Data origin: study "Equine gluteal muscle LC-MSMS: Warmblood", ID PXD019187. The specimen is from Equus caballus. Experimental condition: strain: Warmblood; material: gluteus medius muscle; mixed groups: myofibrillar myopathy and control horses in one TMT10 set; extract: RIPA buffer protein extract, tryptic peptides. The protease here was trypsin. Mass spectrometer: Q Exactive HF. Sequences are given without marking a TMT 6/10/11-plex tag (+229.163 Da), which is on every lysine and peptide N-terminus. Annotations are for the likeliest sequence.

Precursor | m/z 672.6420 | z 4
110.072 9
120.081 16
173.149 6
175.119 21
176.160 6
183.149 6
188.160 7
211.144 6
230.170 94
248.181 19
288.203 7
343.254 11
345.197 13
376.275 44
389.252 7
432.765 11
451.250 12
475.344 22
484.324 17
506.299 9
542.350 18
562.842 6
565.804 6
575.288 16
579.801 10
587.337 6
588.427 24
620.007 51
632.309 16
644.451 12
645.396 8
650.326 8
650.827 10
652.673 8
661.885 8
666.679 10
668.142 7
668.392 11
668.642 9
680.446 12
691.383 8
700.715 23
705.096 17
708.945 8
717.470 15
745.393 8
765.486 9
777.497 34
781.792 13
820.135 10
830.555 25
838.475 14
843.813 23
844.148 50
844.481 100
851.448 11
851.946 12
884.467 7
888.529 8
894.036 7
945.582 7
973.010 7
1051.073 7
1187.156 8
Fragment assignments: 230.170 is whole tag | 620.007 is b12^3 | 376.275 is y1 | 830.555 is y5 | 588.427 is y3 | 700.715 is b14^3 | 475.344 is y2 | 705.096 is y14^3 | 575.288 is b3 | 632.309 is b4 | 717.470 is y4 | 781.792 is y16^3 | 345.197 is b1 | 451.250 is b6^2 | 668.392 is p-17^4 | 579.801 is b8^2 | 668.642 is p-17^4 13C | 765.486 is y9^2 | 745.393 is b5 | 708.945 is y8^2 | 884.467 is b6-17 | 668.142 is p-18^4 | 894.036 is y11^2 | 945.582 is y6 | 587.337 is int. NKD
Proposed peptide: DTEGLRQELNKDLELVK
Assignment confidence: very high
Alternatives: n/a
Elemental formula: C109[13C]12H206N27[15N]3O37
Calculated mass: 2686.5474 Da
Precursor error: -3.2 ppm
Matched intensity: 46%